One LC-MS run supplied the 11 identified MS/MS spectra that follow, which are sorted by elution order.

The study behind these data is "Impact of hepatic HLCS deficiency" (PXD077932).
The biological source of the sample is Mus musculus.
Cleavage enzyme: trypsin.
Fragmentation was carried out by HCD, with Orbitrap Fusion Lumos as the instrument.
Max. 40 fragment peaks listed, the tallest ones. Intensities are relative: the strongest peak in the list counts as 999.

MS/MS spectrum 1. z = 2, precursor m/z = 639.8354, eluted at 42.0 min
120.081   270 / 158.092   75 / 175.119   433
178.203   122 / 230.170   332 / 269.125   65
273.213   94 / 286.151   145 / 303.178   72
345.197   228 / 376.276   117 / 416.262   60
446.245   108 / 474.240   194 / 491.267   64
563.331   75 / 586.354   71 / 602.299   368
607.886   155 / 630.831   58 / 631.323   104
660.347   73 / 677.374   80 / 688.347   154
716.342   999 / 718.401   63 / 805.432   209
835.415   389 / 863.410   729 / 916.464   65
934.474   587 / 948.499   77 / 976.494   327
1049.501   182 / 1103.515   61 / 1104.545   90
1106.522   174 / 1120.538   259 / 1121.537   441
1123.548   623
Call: (+229.16)-DEQNFLQR 99%
Matched intensity: 72%
Marked peaks:
120.081   270 <imm F> / 158.092   75 <y(1)-NH3> / 175.119   433 <y(1)>
178.203   122 <unassigned> / 230.170   332 <intact tag> / 269.125   65 <unassigned>
273.213   94 <unassigned> / 286.151   145 <y(2)-NH3> / 303.178   72 <y(2)>
345.197   228 <b(1)> / 376.276   117 <unassigned> / 416.262   60 <y(3)>
446.245   108 <a(2)> / 474.240   194 <b(2)> / 491.267   64 <unassigned>
563.331   75 <y(4)> / 586.354   71 <unassigned> / 602.299   368 <b(3)>
607.886   155 <unassigned> / 630.831   58 <prec-H2O++> / 631.323   104 <prec-NH3++>
660.347   73 <y(5)-NH3> / 677.374   80 <y(5)> / 688.347   154 <a(4)>
716.342   999 <b(4)> / 718.401   63 <unassigned> / 805.432   209 <y(6)>
835.415   389 <a(5)> / 863.410   729 <b(5)> / 916.464   65 <y(7)-H2O>
934.474   587 <y(7)> / 948.499   77 <a(6)> / 976.494   327 <b(6)>
1049.501   182 <unassigned> / 1103.515   61 <unassigned> / 1104.545   90 <b(7)>
1106.522   174 <unassigned> / 1120.538   259 <unassigned> / 1121.537   441 <unassigned>
1123.548   623 <unassigned>

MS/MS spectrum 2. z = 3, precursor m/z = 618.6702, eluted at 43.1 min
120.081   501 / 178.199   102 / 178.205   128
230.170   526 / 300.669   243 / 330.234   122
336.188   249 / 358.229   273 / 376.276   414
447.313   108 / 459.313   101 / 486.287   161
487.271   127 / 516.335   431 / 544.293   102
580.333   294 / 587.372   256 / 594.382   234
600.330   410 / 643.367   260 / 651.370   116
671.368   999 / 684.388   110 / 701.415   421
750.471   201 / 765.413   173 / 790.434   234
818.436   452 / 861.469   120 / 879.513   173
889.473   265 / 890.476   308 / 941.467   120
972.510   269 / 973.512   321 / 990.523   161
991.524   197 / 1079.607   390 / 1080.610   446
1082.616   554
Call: (+229.16)-QQNAFATVNAGM(+15.99)K(+229.16) 99%
Matched intensity: 62%
Marked peaks:
120.081   501 <imm F> / 178.199   102 <unassigned> / 178.205   128 <unassigned>
230.170   526 <intact tag> / 300.669   243 <unassigned> / 330.234   122 <a(1)>
336.188   249 <unassigned> / 358.229   273 <b(1)> / 376.276   414 <y(1)>
447.313   108 <unassigned> / 459.313   101 <y(2)-CH4SO> / 486.287   161 <b(2)>
487.271   127 <unassigned> / 516.335   431 <y(3)-CH4SO> / 544.293   102 <unassigned>
580.333   294 <y(3)> / 587.372   256 <y(4)-CH4SO> / 594.382   234 <unassigned>
600.330   410 <b(3)> / 643.367   260 <unassigned> / 651.370   116 <y(4)>
671.368   999 <b(4)> / 684.388   110 <unassigned> / 701.415   421 <y(5)-CH4SO>
750.471   201 <unassigned> / 765.413   173 <y(5)> / 790.434   234 <unassigned>
818.436   452 <b(5)> / 861.469   120 <unassigned> / 879.513   173 <unassigned>
889.473   265 <b(6)> / 890.476   308 <unassigned> / 941.467   120 <unassigned>
972.510   269 <b(7)-H2O> / 973.512   321 <b(7)-H2O iso1> / 990.523   161 <b(7)>
991.524   197 <b(7) iso1> / 1079.607   390 <unassigned> / 1080.610   446 <unassigned>
1082.616   554 <unassigned>
Probable second peptide in the scan: (+229.16)-QEGVFAK(+229.16), 2+, precursor 618.87. Ions: y(2) (447.31), b(2) (487.27), b(3) (544.29), y(3) (594.38), y(5) (750.47), b(5) (790.43), b(6) (861.47), y(6) (879.51)

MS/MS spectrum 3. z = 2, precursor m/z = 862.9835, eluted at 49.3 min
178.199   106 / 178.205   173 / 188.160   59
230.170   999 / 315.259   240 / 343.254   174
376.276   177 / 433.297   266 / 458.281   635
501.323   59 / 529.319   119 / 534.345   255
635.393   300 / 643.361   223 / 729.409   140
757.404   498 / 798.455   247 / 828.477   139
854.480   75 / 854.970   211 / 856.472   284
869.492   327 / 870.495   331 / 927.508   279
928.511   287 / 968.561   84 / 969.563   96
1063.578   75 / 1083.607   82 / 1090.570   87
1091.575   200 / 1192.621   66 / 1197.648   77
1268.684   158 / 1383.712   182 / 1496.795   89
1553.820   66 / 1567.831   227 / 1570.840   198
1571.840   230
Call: (+229.16)-IDANNVAYTTGK(+229.16) 99%
Matched intensity: 73%
Marked peaks:
178.199   106 <unassigned> / 178.205   173 <unassigned> / 188.160   59 <unassigned>
230.170   999 <intact tag> / 315.259   240 <a(1)> / 343.254   174 <b(1)>
376.276   177 <y(1)> / 433.297   266 <y(2)> / 458.281   635 <b(2)>
501.323   59 <a(3)> / 529.319   119 <b(3)> / 534.345   255 <y(3)>
635.393   300 <y(4)> / 643.361   223 <b(4)> / 729.409   140 <a(5)>
757.404   498 <b(5)> / 798.455   247 <y(5)> / 828.477   139 <a(6)>
854.480   75 <unassigned> / 854.970   211 <unassigned> / 856.472   284 <b(6)>
869.492   327 <y(6)> / 870.495   331 <y(6) iso1> / 927.508   279 <b(7)>
928.511   287 <b(7) iso1> / 968.561   84 <y(7)> / 969.563   96 <y(7) iso1>
1063.578   75 <unassigned> / 1083.607   82 <unassigned> / 1090.570   87 <b(8)>
1091.575   200 <unassigned> / 1192.621   66 <unassigned> / 1197.648   77 <unassigned>
1268.684   158 <unassigned> / 1383.712   182 <unassigned> / 1496.795   89 <unassigned>
1553.820   66 <unassigned> / 1567.831   227 <unassigned> / 1570.840   198 <unassigned>
1571.840   230 <unassigned>

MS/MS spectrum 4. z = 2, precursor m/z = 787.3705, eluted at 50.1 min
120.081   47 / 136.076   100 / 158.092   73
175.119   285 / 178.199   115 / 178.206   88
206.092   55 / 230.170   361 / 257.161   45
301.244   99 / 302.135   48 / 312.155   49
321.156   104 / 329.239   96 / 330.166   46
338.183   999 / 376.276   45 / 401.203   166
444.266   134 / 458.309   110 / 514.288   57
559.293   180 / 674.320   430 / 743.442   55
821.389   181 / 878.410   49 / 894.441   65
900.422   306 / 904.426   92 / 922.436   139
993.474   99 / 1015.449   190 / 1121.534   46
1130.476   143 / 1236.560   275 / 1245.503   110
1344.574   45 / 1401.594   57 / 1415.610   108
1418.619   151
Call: (+229.16)-VDDDFTAQDYR 99%
Matched intensity: 78%
Marked peaks:
120.081   47 <imm F> / 136.076   100 <imm Y> / 158.092   73 <y(1)-NH3>
175.119   285 <y(1)> / 178.199   115 <unassigned> / 178.206   88 <unassigned>
206.092   55 <unassigned> / 230.170   361 <intact tag> / 257.161   45 <unassigned>
301.244   99 <a(1)> / 302.135   48 <unassigned> / 312.155   49 <unassigned>
321.156   104 <y(2)-NH3> / 329.239   96 <b(1)> / 330.166   46 <unassigned>
338.183   999 <y(2)> / 376.276   45 <unassigned> / 401.203   166 <unassigned>
444.266   134 <b(2)> / 458.309   110 <unassigned> / 514.288   57 <unassigned>
559.293   180 <b(3)> / 674.320   430 <b(4)> / 743.442   55 <unassigned>
821.389   181 <b(5)> / 878.410   49 <unassigned> / 894.441   65 <a(6)>
900.422   306 <y(7)> / 904.426   92 <b(6)-H2O> / 922.436   139 <b(6)>
993.474   99 <b(7)> / 1015.449   190 <y(8)> / 1121.534   46 <b(8)>
1130.476   143 <y(9)> / 1236.560   275 <b(9)> / 1245.503   110 <y(10)>
1344.574   45 <unassigned> / 1401.594   57 <unassigned> / 1415.610   108 <unassigned>
1418.619   151 <unassigned>

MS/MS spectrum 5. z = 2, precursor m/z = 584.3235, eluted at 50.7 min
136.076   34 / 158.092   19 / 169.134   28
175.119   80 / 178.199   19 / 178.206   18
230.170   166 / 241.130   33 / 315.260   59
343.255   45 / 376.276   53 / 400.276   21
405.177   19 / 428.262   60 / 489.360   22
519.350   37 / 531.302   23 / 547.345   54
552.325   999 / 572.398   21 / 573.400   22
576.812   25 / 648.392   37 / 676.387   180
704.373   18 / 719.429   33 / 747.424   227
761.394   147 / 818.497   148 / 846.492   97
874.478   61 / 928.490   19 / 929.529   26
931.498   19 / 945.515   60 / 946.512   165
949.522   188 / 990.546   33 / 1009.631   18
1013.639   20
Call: (+229.16)-IGFEAVM(+15.99)R 99%
Matched intensity: 74%
Marked peaks:
136.076   34 <unassigned> / 158.092   19 <y(1)-NH3> / 169.134   28 <unassigned>
175.119   80 <y(1)> / 178.199   19 <unassigned> / 178.206   18 <unassigned>
230.170   166 <intact tag> / 241.130   33 <unassigned> / 315.260   59 <a(1)>
343.255   45 <b(1)> / 376.276   53 <unassigned> / 400.276   21 <b(2)>
405.177   19 <internal-GFEA> / 428.262   60 <y(4)-CH4SO> / 489.360   22 <unassigned>
519.350   37 <a(3)> / 531.302   23 <unassigned> / 547.345   54 <b(3)>
552.325   999 <prec-CH4SO++> / 572.398   21 <unassigned> / 573.400   22 <unassigned>
576.812   25 <unassigned> / 648.392   37 <a(4)> / 676.387   180 <b(4)>
704.373   18 <y(6)-CH4SO> / 719.429   33 <a(5)> / 747.424   227 <b(5)>
761.394   147 <y(7)-CH4SO> / 818.497   148 <a(6)> / 846.492   97 <b(6)>
874.478   61 <unassigned> / 928.490   19 <unassigned> / 929.529   26 <b(7)-CH4SO>
931.498   19 <unassigned> / 945.515   60 <unassigned> / 946.512   165 <unassigned>
949.522   188 <unassigned> / 990.546   33 <unassigned> / 1009.631   18 <unassigned>
1013.639   20 <unassigned>

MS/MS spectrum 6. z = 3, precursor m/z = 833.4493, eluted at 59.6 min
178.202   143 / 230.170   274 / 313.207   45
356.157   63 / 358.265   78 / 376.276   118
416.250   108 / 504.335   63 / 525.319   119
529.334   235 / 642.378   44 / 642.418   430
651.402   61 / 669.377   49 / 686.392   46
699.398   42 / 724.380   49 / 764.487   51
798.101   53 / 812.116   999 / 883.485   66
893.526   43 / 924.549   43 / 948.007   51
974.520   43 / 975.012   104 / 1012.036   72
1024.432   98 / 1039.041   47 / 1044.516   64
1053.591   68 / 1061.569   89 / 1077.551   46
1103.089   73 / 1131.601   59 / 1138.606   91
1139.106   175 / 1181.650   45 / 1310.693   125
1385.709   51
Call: (+229.16)-M(+15.99)VQESSSGGLLDRELFQK(+229.16) 99%
Matched intensity: 50%
Marked peaks:
178.202   143 <unassigned> / 230.170   274 <intact tag> / 313.207   45 <unassigned>
356.157   63 <unassigned> / 358.265   78 <y(1)-H2O> / 376.276   118 <y(1)>
416.250   108 <unassigned> / 504.335   63 <y(2)> / 525.319   119 <y(6)++>
529.334   235 <unassigned> / 642.378   44 <unassigned> / 642.418   430 <unassigned>
651.402   61 <y(3)> / 669.377   49 <b(4)-CH4SO> / 686.392   46 <unassigned>
699.398   42 <unassigned> / 724.380   49 <unassigned> / 764.487   51 <y(4)>
798.101   53 <unassigned> / 812.116   999 <prec-CH4SO+++> / 883.485   66 <y(14)++>
893.526   43 <y(5)> / 924.549   43 <unassigned> / 948.007   51 <y(15)++>
974.520   43 <unassigned> / 975.012   104 <unassigned> / 1012.036   72 <y(16)++>
1024.432   98 <unassigned> / 1039.041   47 <unassigned> / 1044.516   64 <b(9)-CH4SO>
1053.591   68 <unassigned> / 1061.569   89 <y(17)++> / 1077.551   46 <unassigned>
1103.089   73 <unassigned> / 1131.601   59 <unassigned> / 1138.606   91 <unassigned>
1139.106   175 <unassigned> / 1181.650   45 <unassigned> / 1310.693   125 <unassigned>
1385.709   51 <b(12)-CH4SO>

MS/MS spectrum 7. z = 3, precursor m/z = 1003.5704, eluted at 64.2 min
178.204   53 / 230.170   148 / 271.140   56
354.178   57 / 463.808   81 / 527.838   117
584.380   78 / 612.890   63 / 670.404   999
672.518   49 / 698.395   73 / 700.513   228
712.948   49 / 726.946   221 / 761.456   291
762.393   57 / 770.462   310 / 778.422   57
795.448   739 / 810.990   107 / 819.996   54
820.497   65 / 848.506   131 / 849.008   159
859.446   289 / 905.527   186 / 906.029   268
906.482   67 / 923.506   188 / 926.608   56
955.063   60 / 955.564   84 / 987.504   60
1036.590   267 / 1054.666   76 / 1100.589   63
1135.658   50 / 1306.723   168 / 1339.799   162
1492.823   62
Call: (+229.16)-LK(+229.16)PEQLGDISVGNVLQPGAGAIM(+15.99)AR 99%
Matched intensity: 96%
Marked peaks:
178.204   53 <unassigned> / 230.170   148 <intact tag> / 271.140   56 <internal-VGN>
354.178   57 <internal-QPGA> / 463.808   81 <b(4)++> / 527.838   117 <b(5)++>
584.380   78 <b(6)++> / 612.890   63 <b(7)++> / 670.404   999 <b(8)++>
672.518   49 <a(2)> / 698.395   73 <y(8)-CH4SO> / 700.513   228 <b(2)>
712.948   49 <unassigned> / 726.946   221 <b(9)++> / 761.456   291 <b(10)-H2O++>
762.393   57 <y(8)> / 770.462   310 <b(10)++> / 778.422   57 <unassigned>
795.448   739 <y(9)-CH4SO> / 810.990   107 <b(11)-H2O++> / 819.996   54 <b(11)++>
820.497   65 <b(11)++ iso1> / 848.506   131 <b(12)++> / 849.008   159 <b(12)++ iso1>
859.446   289 <y(9)> / 905.527   186 <b(13)++> / 906.029   268 <b(13)++ iso1>
906.482   67 <unassigned> / 923.506   188 <y(10)-CH4SO> / 926.608   56 <b(4)>
955.063   60 <b(14)++> / 955.564   84 <b(14)++ iso1> / 987.504   60 <y(10)>
1036.590   267 <y(11)-CH4SO> / 1054.666   76 <b(5)> / 1100.589   63 <y(11)>
1135.658   50 <y(12)-CH4SO> / 1306.723   168 <y(14)-CH4SO> / 1339.799   162 <b(8)>
1492.823   62 <y(16)-CH4SO>

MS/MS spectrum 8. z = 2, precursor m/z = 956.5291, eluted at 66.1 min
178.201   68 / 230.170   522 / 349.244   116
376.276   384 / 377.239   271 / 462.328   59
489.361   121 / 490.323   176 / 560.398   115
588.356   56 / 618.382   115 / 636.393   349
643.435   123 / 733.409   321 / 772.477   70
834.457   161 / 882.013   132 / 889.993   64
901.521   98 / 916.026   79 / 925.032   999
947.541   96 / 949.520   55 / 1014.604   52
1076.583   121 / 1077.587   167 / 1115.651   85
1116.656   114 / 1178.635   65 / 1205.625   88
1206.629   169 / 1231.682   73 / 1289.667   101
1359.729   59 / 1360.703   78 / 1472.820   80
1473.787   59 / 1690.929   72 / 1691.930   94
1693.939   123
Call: (+229.16)-FLQDTIEEM(+15.99)ALK(+229.16) 99%
Matched intensity: 52%
Marked peaks:
178.201   68 <unassigned> / 230.170   522 <intact tag> / 349.244   116 <a(1)>
376.276   384 <y(1)> / 377.239   271 <b(1)> / 462.328   59 <a(2)>
489.361   121 <y(2)> / 490.323   176 <b(2)> / 560.398   115 <y(3)>
588.356   56 <unassigned> / 618.382   115 <b(3)> / 636.393   349 <unassigned>
643.435   123 <y(4)-CH4SO> / 733.409   321 <b(4)> / 772.477   70 <y(5)-CH4SO>
834.457   161 <b(5)> / 882.013   132 <unassigned> / 889.993   64 <unassigned>
901.521   98 <y(6)-CH4SO> / 916.026   79 <unassigned> / 925.032   999 <unassigned>
947.541   96 <b(6)> / 949.520   55 <unassigned> / 1014.604   52 <y(7)-CH4SO>
1076.583   121 <b(7)> / 1077.587   167 <unassigned> / 1115.651   85 <y(8)-CH4SO>
1116.656   114 <y(8)-CH4SO iso1> / 1178.635   65 <unassigned> / 1205.625   88 <b(8)>
1206.629   169 <unassigned> / 1231.682   73 <unassigned> / 1289.667   101 <unassigned>
1359.729   59 <unassigned> / 1360.703   78 <unassigned> / 1472.820   80 <unassigned>
1473.787   59 <unassigned> / 1690.929   72 <unassigned> / 1691.930   94 <unassigned>
1693.939   123 <unassigned>

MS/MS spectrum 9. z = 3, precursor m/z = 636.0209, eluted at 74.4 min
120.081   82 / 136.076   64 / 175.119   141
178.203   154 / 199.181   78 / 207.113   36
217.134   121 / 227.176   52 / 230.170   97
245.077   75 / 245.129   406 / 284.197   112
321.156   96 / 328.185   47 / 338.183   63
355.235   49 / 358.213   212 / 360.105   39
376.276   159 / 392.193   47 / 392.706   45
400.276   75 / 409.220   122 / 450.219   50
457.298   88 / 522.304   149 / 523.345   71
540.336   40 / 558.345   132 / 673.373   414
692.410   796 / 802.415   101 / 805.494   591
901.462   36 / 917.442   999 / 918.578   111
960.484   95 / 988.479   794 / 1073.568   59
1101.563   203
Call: (+229.16)-GLGTDEDAIIGILAYR 99%
Matched intensity: 80%
Marked peaks:
120.081   82 <unassigned> / 136.076   64 <imm Y> / 175.119   141 <y(1)>
178.203   154 <unassigned> / 199.181   78 <internal-II-CO> / 207.113   36 <unassigned>
217.134   121 <unassigned> / 227.176   52 <internal-II> / 230.170   97 <intact tag>
245.077   75 <internal-DE> / 245.129   406 <unassigned> / 284.197   112 <internal-IIG>
321.156   96 <y(2)-NH3> / 328.185   47 <unassigned> / 338.183   63 <y(2)>
355.235   49 <internal-AIIG> / 358.213   212 <unassigned> / 360.105   39 <internal-DED>
376.276   159 <unassigned> / 392.193   47 <y(3)-NH3> / 392.706   45 <unassigned>
400.276   75 <b(2)> / 409.220   122 <y(3)> / 450.219   50 <unassigned>
457.298   88 <b(3)> / 522.304   149 <y(4)> / 523.345   71 <unassigned>
540.336   40 <b(4)-H2O> / 558.345   132 <b(4)> / 673.373   414 <b(5)>
692.410   796 <y(6)> / 802.415   101 <b(6)> / 805.494   591 <y(7)>
901.462   36 <unassigned> / 917.442   999 <b(7)> / 918.578   111 <y(8)>
960.484   95 <a(8)> / 988.479   794 <b(8)> / 1073.568   59 <a(9)>
1101.563   203 <b(9)>

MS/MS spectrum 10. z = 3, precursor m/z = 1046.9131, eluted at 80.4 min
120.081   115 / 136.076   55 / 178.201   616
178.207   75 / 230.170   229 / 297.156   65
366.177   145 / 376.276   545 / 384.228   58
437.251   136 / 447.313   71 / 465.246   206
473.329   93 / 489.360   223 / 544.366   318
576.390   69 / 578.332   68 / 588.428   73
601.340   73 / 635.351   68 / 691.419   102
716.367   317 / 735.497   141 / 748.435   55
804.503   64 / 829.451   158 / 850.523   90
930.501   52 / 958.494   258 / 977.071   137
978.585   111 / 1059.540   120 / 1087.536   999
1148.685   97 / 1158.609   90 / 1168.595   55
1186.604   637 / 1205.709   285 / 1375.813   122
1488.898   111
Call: (+229.16)-ELEDLEEVPPGNVLGIGGLQDFVLK(+229.16) 99%
Matched intensity: 75%
Marked peaks:
120.081   115 <imm F> / 136.076   55 <unassigned> / 178.201   616 <unassigned>
178.207   75 <unassigned> / 230.170   229 <intact tag> / 297.156   65 <unassigned>
366.177   145 <internal-PPGN> / 376.276   545 <y(1)> / 384.228   58 <unassigned>
437.251   136 <unassigned> / 447.313   71 <unassigned> / 465.246   206 <internal-PPGNV>
473.329   93 <unassigned> / 489.360   223 <y(2)> / 544.366   318 <unassigned>
576.390   69 <unassigned> / 578.332   68 <internal-PPGNVL> / 588.428   73 <y(3)>
601.340   73 <b(3)> / 635.351   68 <unassigned> / 691.419   102 <unassigned>
716.367   317 <b(4)> / 735.497   141 <y(4)> / 748.435   55 <unassigned>
804.503   64 <unassigned> / 829.451   158 <b(5)> / 850.523   90 <y(5)>
930.501   52 <a(6)> / 958.494   258 <b(6)> / 977.071   137 <y(17)++>
978.585   111 <y(6)> / 1059.540   120 <a(7)> / 1087.536   999 <b(7)>
1148.685   97 <y(8)> / 1158.609   90 <a(8)> / 1168.595   55 <b(8)-H2O>
1186.604   637 <b(8)> / 1205.709   285 <y(9)> / 1375.813   122 <y(11)>
1488.898   111 <y(12)>

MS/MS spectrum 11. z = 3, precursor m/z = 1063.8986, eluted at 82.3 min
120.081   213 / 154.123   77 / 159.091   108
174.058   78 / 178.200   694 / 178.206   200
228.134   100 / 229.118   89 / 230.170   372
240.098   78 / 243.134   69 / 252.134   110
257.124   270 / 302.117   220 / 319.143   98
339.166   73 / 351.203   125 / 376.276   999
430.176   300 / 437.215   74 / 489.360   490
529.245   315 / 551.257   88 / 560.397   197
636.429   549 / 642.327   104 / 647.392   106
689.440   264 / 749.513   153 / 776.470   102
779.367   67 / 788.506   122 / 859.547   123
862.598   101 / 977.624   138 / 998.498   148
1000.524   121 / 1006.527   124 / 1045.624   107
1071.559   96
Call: (+42.01)-MQQVLENLTELPSSTGAEEIDLIFLK(+229.16) 90%
Matched intensity: 60%
Marked peaks:
120.081   213 <imm F> / 154.123   77 <unassigned> / 159.091   108 <unassigned>
174.058   78 <b(1)> / 178.200   694 <unassigned> / 178.206   200 <unassigned>
228.134   100 <internal-QV> / 229.118   89 <internal-ID> / 230.170   372 <intact tag>
240.098   78 <unassigned> / 243.134   69 <internal-LE> / 252.134   110 <unassigned>
257.124   270 <internal-QQ> / 302.117   220 <b(2)> / 319.143   98 <unassigned>
339.166   73 <unassigned> / 351.203   125 <unassigned> / 376.276   999 <y(1)>
430.176   300 <b(3)> / 437.215   74 <unassigned> / 489.360   490 <y(2)>
529.245   315 <b(4)> / 551.257   88 <unassigned> / 560.397   197 <unassigned>
636.429   549 <y(3)> / 642.327   104 <b(5)> / 647.392   106 <unassigned>
689.440   264 <unassigned> / 749.513   153 <y(4)> / 776.470   102 <unassigned>
779.367   67 <unassigned> / 788.506   122 <unassigned> / 859.547   123 <unassigned>
862.598   101 <y(5)> / 977.624   138 <y(6)> / 998.498   148 <b(8)>
1000.524   121 <unassigned> / 1006.527   124 <unassigned> / 1045.624   107 <unassigned>
1071.559   96 <unassigned>